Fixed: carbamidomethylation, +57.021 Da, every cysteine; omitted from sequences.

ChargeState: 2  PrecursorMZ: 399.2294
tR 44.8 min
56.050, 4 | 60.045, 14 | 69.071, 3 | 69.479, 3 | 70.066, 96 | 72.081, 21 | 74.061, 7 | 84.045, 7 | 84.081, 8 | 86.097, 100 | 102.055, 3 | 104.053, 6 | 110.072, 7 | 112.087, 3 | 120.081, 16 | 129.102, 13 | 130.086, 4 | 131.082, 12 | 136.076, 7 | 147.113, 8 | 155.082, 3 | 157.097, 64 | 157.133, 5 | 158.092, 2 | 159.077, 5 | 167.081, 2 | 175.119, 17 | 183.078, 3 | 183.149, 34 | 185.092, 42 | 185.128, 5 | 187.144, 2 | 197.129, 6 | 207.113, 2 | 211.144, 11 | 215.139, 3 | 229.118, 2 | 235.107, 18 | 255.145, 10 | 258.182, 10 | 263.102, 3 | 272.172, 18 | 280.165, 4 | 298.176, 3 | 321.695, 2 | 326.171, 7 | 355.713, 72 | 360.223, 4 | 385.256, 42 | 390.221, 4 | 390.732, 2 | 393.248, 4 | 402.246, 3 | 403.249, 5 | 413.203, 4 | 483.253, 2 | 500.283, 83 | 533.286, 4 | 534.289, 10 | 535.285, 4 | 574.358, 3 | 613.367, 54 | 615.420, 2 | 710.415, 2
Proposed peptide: SPLDPLR
Confidence: 75%
Alternatives: something unlisted 25%
Assigned peaks:
56.050, 4 [?] | 60.045, 14 [a(1)] | 69.071, 3 [?] | 69.479, 3 [?] | 70.066, 96 [immonium P] | 72.081, 21 [?] | 74.061, 7 [?] | 84.045, 7 [?] | 84.081, 8 [?] | 86.097, 100 [immonium L/I] | 102.055, 3 [?] | 104.053, 6 [?] | 110.072, 7 [?] | 112.087, 3 [immonium R-NH3] | 120.081, 16 [?] | 129.102, 13 [?] | 130.086, 4 [?] | 131.082, 12 [?] | 136.076, 7 [?] | 147.113, 8 [?] | 155.082, 3 [?] | 157.097, 64 [a(2)] | 157.133, 5 [?] | 158.092, 2 [y(1)-NH3] | 159.077, 5 [?] | 167.081, 2 [b(2)-H2O] | 175.119, 17 [y(1)] | 183.078, 3 [?] | 183.149, 34 [int(PL-CO)] | 185.092, 42 [b(2)] | 185.128, 5 [?] | 187.144, 2 [?] | 197.129, 6 [?] | 207.113, 2 [?] | 211.144, 11 [int(PL)] | 215.139, 3 [?] | 229.118, 2 [int(LD)] | 235.107, 18 [?] | 255.145, 10 [?] | 258.182, 10 [?] | 263.102, 3 [?] | 272.172, 18 [?] | 280.165, 4 [b(3)-H2O] | 298.176, 3 [b(3)] | 321.695, 2 [?] | 326.171, 7 [int(PLD)] | 355.713, 72 [y(6) 2+] | 360.223, 4 [?] | 385.256, 42 [y(3)] | 390.221, 4 [precursor-H2O 2+] | 390.732, 2 [?] | 393.248, 4 [?] | 402.246, 3 [?] | 403.249, 5 [?] | 413.203, 4 [b(4)] | 483.253, 2 [y(4)-NH3] | 500.283, 83 [y(4)] | 533.286, 4 [?] | 534.289, 10 [?] | 535.285, 4 [?] | 574.358, 3 [?] | 613.367, 54 [y(5)] | 615.420, 2 [?] | 710.415, 2 [y(6)]

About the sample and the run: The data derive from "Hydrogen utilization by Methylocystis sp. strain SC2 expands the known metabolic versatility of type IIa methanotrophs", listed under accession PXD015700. Species sampled: Methylocystis hydrogenophila. Conditions of this sample: strain: SC2; material: cells. Proteins were digested with trypsin. Measured on Q Exactive.